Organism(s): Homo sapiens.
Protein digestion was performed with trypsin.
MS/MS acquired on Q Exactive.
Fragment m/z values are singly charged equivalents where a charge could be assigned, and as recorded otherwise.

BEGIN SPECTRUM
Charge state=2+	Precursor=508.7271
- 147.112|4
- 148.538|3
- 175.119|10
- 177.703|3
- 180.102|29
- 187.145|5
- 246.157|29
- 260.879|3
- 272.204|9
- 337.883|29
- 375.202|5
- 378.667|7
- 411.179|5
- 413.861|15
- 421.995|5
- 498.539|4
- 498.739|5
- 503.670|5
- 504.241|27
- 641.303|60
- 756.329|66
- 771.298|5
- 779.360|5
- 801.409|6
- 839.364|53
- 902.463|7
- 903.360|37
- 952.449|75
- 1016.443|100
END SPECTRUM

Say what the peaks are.
1016.44 [p]; 756.33 [y6]; 641.30 [y5]; 839.36 [y7-CH4SO]; 903.36 [y7]; 246.16 [y2]; 504.24 [y4]; 175.12 [y1]; 378.67 [y6^2]; 771.30 [b6]; 375.20 [y3]

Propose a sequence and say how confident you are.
{"IM[+15.9949]DHEEAR": "near certain, 99%"}

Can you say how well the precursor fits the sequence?
Calculated m/z: 508.7269; error: +0.3 ppm.

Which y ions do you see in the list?
y1, y2, y3, y4, y5, y6 and y7.

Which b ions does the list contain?
b6.